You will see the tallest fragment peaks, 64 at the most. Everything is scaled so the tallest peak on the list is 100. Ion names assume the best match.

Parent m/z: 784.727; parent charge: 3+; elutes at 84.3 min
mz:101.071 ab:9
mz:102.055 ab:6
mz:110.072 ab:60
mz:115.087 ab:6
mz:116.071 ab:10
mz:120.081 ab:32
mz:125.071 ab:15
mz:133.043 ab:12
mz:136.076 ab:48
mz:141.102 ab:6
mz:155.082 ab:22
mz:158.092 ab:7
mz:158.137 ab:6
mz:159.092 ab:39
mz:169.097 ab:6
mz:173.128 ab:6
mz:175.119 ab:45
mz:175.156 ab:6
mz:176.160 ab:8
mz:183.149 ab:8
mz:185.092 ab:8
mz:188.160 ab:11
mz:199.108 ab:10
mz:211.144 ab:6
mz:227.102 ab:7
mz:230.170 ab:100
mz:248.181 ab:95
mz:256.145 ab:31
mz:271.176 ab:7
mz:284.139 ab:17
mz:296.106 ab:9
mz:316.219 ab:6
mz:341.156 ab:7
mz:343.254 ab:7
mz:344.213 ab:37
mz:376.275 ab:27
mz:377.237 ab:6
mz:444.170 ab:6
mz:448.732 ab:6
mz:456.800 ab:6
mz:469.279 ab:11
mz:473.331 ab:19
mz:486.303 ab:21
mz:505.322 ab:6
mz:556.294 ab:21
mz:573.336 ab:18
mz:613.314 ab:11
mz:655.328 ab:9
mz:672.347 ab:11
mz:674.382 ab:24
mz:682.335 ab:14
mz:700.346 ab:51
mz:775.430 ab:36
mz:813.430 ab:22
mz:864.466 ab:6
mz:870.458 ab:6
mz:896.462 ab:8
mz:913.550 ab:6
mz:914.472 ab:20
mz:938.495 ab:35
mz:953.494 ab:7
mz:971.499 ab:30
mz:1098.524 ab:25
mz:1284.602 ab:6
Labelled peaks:
* 175.119 = y1
* 486.303 = y4
* 573.336 = y5
* 674.382 = y6
* 775.430 = y7
* 938.495 = y8
* 1098.524 = y9
* 1284.602 = y10
* 344.213 = b1
* 556.294 = b3
* 613.314 = b4
* 700.346 = b5
* 813.430 = b6
* 914.472 = b7
* 971.499 = b8
* 158.092 = y1-NH3
* 271.176 = y2-NH3
* 469.279 = y4-NH3
* 682.335 = b5-H2O
* 896.462 = b7-H2O
* 953.494 = b8-H2O
* 316.219 = a1
* 672.347 = a5
* 155.082 = internal GP
* 185.092 = internal SP
* 199.108 = internal PT
* 256.145 = internal PW-CO
* 284.139 = internal PW
* 444.170 = internal PWC[+57.0215]
* 133.043 = imm C(cam)
* 136.076 = imm Y
* 159.092 = imm W
* 230.170 = tag ion
Candidate peptides:
- [+229.1629]-NPDGSITGPWC[+57.0215]YTTSPTLR (prob. 90%)
PTMs: a TMT 6/10/11-plex tag on the N-terminus and carbamidomethylation on C11
Formula: C100[13C]4H159N26[15N]O33S
Matched intensity: 65%
Bonds covered: 15 of 18
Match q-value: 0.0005
Protein match: Prothrombin (F2, P00735)
Protein positions: 160-178
Protein's organism: Bos taurus

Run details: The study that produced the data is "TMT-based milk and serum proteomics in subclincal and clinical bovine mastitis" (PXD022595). The sample was prepared from Bos taurus. BCA protein assay; 35 µg protein reduced (DTT), alkylated (IAA), acetone-precipitated, trypsin-digested; TMT sixplex labelling with pooled internal standard; DDA LC-MS/MS on Q Exactive. Conditions of this sample: material: serum. The peptides come from proteins digested with trypsin. The peptides were measured on Q Exactive.